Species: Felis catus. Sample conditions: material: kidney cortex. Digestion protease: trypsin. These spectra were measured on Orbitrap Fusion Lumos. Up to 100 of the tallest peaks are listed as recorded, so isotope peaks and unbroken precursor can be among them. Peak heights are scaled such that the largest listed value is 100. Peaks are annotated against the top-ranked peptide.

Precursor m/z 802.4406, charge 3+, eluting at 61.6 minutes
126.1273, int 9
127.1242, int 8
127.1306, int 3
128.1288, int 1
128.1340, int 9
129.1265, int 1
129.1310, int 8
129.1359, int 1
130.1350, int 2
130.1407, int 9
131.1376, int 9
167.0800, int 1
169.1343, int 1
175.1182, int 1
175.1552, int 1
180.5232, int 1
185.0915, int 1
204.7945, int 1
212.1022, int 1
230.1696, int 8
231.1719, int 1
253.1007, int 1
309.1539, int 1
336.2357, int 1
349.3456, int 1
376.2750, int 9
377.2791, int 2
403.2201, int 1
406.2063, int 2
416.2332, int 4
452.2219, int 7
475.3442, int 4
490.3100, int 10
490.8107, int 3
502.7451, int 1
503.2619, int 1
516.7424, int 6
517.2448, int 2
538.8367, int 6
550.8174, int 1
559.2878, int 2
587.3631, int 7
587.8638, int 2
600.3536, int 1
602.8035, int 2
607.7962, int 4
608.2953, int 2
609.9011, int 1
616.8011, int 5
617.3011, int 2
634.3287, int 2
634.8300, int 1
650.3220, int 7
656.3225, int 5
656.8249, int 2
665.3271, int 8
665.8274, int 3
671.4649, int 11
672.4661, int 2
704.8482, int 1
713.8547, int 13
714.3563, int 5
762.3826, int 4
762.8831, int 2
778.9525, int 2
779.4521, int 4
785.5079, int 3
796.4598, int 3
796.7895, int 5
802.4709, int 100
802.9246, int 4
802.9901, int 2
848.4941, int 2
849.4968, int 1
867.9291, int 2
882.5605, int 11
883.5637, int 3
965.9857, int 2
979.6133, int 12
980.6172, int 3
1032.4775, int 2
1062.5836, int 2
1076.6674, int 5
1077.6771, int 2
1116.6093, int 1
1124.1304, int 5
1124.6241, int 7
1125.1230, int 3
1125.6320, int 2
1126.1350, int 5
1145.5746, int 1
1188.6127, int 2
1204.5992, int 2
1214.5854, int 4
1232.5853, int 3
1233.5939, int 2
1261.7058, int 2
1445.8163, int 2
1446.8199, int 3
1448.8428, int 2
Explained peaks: 376.2750 y(1) +K[+229.1629], 475.3442 y(2) +V, 671.4649 y(4) +PV, 336.2357 y(4)²⁺, 785.5079 y(5) +N, 882.5605 y(6) +P, 979.6133 y(7) +P, 490.3100 y(7)²⁺, 1076.6674 y(8) +P, 538.8367 y(8)²⁺, 587.3631 y(9)²⁺ +P, 416.2332 b(2) +[+229.1629]-AD, 503.2619 b(3) +S, 452.2219 b(6)²⁺ +RED, 1032.4775 b(7) +E, 516.7424 b(7)²⁺, 1232.5853 b(9) +IS, 616.8011 b(9)²⁺, 665.3271 b(10)²⁺ +P, 713.8547 b(11)²⁺ +P, 762.3826 b(12)²⁺ +P, 867.9291 b(14)²⁺ +PN, 965.9857 b(16)²⁺ +PV, 1214.5854 b(9)-H2O, 607.7962 b(9)-H2O²⁺, 656.3225 b(10)-H2O²⁺, 704.8482 b(11)-H2O²⁺, 1204.5992 a(9), 167.0800 int(SP-H2O), 185.0915 int(SP), 212.1022 int(PN), 309.1539 int(PPN), 406.2063 int(PPPN), 230.1696 intact tag, 126.1273 reporter ion, 127.1242 reporter ion, 127.1306 reporter ion, 128.1288 reporter ion, 128.1340 reporter ion, 129.1265 reporter ion, 129.1310 reporter ion, 129.1359 reporter ion, 130.1350 reporter ion, 130.1407 reporter ion, 131.1376 reporter ion, 231.1719 intact tag 13C, 377.2791 y(1) 13C, 490.8107 y(7)²⁺ 13C, 517.2448 b(7)²⁺ 13C, 587.8638 y(9)²⁺ 13C, 608.2953 b(9)-H2O²⁺ 13C, 617.3011 b(9)²⁺ 13C, 656.8249 b(10)-H2O²⁺ 13C, 665.8274 b(10)²⁺ 13C, 672.4661 y(4) 13C, 714.3563 b(11)²⁺ 13C, 762.8831 b(12)²⁺ 13C, 883.5637 y(6) 13C, 980.6172 y(7) 13C, 1077.6771 y(8) 13C, 1233.5939 b(9) 13C
Assignment: [+229.1629]-ADSREDEISPPPPNPVVK[+229.1629]
ID confidence: very high, 99%
PTMs: a TMT 6/10/11-plex tag on the N-terminus and a TMT 6/10/11-plex tag on K18
Theoretical neutral mass: 2404.3004 Da
Error: -0.2 ppm
Bond coverage: 12 of 17
From protein: cAMP-dependent protein kinase type I-alpha regulatory subunit (PRKAR1A, A0ABI7X0D1)
Protein positions: 263-280
Observed mass: 2404.300 Da
Residues whose order the peaks leave open: A1-D2, R4-D6, I8-S9, P15-V16